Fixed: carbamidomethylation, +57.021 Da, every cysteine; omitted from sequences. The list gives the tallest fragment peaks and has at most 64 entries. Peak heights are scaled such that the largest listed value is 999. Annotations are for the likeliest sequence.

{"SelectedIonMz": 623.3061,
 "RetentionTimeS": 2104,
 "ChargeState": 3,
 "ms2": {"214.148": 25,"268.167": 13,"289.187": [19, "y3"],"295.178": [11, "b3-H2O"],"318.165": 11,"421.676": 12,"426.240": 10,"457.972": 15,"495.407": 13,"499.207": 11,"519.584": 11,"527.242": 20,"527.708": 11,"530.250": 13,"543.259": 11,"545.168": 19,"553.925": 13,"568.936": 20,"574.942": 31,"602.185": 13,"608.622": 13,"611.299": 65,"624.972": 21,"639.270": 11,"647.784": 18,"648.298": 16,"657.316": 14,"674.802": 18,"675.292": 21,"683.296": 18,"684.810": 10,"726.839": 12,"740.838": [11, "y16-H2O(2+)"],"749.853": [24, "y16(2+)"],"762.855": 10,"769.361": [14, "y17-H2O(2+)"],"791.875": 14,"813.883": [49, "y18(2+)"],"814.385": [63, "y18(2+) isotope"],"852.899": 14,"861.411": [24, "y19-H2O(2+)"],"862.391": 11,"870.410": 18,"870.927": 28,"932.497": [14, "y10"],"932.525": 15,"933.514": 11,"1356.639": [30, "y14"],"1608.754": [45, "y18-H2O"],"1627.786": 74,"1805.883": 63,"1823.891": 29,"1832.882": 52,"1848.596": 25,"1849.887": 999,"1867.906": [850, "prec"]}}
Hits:
1. QIAGAALGTDGSVDAITAAK, carrying a calcium ion in place of two protons (+37.947 Da) at an undetermined site - weak

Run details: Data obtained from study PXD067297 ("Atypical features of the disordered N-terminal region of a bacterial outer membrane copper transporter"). The sample analysed here came from Caulobacter vibrioides NA1000. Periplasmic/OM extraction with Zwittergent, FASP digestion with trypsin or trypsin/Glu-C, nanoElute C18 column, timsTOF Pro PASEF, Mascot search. Conditions of this sample: strain: NA1000; medium: PYE. Digestion: trypsin. MS/MS acquired on timsTOF Pro.